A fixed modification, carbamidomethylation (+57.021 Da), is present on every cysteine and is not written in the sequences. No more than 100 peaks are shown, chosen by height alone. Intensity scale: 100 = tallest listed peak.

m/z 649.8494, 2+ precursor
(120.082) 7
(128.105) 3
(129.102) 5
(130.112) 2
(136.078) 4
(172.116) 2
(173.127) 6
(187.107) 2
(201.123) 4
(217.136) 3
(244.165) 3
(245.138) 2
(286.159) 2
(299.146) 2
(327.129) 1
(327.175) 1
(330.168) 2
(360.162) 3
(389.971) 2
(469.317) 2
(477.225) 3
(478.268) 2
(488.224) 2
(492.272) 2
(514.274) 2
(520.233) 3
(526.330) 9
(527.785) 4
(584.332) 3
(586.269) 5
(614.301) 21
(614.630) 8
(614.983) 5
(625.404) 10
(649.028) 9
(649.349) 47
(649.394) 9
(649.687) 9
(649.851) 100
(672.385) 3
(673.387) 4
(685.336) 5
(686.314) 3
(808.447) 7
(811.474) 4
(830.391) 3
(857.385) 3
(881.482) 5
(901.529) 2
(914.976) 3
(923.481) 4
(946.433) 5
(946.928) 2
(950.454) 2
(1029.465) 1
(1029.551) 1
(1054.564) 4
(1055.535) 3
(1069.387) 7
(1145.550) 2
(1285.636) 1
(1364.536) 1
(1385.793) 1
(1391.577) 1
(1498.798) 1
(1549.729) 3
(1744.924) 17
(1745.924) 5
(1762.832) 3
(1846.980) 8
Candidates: {"MLDQWVGPKPK": "99%"}
PTMs: none | Molecular formula: C60H95N15O15S | Error: -0.8 ppm | Explained intensity: 37% | Order not shown by the fragments: P8-K9, P10-K11
Interpreted peaks: 244.165 (y2), 469.317 (y4), 526.330 (y5), 625.404 (y6), 811.474 (y7), 1054.564 (y9), 527.785 (y9²⁺), 584.332 (y10²⁺), 360.162 (b3), 488.224 (b4), 830.391 (b7), 1055.535 (b9), 129.102 (y1-H2O), 217.136 (a2), 649.851 (precursor²⁺)
Another precursor seems to contribute: VTETEELNKTKPLWTR (3+), giving 201.123 (b2), 330.168 (b3), 672.385 (y5), 901.529 (y7), 1385.793 (y11), 1744.924 (y14)

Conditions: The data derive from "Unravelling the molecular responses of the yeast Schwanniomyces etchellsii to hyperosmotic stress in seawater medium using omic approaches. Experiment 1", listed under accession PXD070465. Conditions of this sample: organism: Schwanniomyces etchellsii; strain: CECT 11406; material: yeast cells. Enzyme used for proteolysis: trypsin. The experiment used TripleTOF 6600+ as its mass spectrometer.